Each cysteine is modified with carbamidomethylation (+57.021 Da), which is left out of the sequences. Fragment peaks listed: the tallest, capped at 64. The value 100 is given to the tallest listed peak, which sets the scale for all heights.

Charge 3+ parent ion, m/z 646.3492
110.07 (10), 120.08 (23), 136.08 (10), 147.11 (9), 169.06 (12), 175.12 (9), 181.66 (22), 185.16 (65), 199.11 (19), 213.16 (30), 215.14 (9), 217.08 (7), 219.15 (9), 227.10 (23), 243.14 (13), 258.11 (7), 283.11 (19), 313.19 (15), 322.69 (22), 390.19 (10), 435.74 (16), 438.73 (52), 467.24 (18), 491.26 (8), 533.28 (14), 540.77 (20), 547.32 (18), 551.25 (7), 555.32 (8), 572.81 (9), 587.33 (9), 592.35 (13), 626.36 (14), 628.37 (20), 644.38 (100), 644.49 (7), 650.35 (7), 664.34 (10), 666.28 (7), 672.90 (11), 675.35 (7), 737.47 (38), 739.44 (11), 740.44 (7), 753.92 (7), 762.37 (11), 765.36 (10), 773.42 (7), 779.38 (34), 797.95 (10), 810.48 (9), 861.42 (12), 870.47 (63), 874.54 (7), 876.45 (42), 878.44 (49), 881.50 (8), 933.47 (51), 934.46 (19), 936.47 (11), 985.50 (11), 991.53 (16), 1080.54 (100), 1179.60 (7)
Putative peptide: IAQLLEAAAADPEPSTAIR
Assignment confidence: confident
Modified residues: none; Theoretical neutral mass: 1936.0266 Da; Precursor mass error: -0.4 ppm; Matched intensity: 25%; Bonds covered: 10 of 18; Protein: Uncharacterized oxidoreductase Rv3410c (guaB3, P9WKI5); Residues: 90-108; Organism: Mycobacterium tuberculosis; Stretches of unproven order: I1-Q3, L4-A7, S15-I18
What each peak is: 175.12 -> y1, 547.32 -> y5, 644.38 -> y6, 322.69 -> y6 2+, 773.42 -> y7, 870.47 -> y8, 435.74 -> y8 2+, 985.50 -> y9, 313.19 -> b3, 739.44 -> b7, 810.48 -> b8, 881.50 -> b9, 626.36 -> y6-H2O, 258.11 -> AAD internal
Likely also present: LVFGPEEQFVK, 2+, precursor 646.85. Ions: 147.11 -> y1, 213.16 -> b2, 876.45 -> y7, 933.47 -> y8, 1080.54 -> y9, 1179.60 -> y10

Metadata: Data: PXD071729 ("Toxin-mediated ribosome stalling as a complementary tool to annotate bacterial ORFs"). Source organism: Mycobacterium tuberculosis H37Rv. Proteolysis was carried out with trypsin. Mass spectrometer used: Orbitrap Eclipse.